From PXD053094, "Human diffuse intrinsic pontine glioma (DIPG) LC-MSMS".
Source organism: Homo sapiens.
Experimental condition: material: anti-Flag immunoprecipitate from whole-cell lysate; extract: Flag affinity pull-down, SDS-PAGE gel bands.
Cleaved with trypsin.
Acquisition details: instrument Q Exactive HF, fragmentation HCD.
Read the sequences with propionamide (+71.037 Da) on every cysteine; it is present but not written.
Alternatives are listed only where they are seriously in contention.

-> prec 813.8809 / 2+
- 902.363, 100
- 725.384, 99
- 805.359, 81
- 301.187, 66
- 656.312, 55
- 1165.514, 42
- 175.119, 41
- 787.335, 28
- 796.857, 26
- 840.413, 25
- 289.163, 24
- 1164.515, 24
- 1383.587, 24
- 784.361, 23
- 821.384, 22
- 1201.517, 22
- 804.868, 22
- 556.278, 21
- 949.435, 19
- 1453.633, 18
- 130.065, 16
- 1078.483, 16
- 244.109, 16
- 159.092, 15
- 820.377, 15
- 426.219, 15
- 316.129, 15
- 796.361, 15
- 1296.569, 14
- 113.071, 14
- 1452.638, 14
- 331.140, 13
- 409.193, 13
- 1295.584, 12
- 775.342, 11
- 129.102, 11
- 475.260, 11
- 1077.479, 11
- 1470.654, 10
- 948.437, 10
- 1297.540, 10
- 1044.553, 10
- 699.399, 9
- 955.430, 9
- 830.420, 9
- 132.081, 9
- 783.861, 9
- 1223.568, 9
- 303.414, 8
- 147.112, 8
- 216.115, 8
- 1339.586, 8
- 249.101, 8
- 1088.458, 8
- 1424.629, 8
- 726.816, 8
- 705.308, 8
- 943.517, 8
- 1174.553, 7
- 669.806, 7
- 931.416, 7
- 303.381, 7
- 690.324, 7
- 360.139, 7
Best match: WEAERDDWLHNR, 99%
Monoisotopic mass: 1625.7335 Da | Precursor mass error: +8.4 ppm | Matched intensity: 53% | Cleavages seen: 9 of 11 | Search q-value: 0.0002 | Species: Homo sapiens | Observed mass: 1625.747 Da | Order not fixed by the main ion series: W1-E2, A3-E4
Identified fragments: 159.092 = W immonium; 175.119 = y1; 289.163 = y2; 316.129 = b2; 409.193 = y3-NH3; 426.219 = y3; 556.278 = y8(2+); 656.312 = y10(2+); 669.806 = b10(2+); 725.384 = y5; 726.816 = b11(2+); 787.335 = b6; 804.868 = precursor-H2O(2+); 805.359 = precursor-NH3(2+); 840.413 = y6; 902.363 = b7; 955.430 = y7; 1088.458 = b8; 1201.517 = b9; 1223.568 = y9-NH3; 1424.629 = a11; 1452.638 = b11; 1453.633 = b11 13C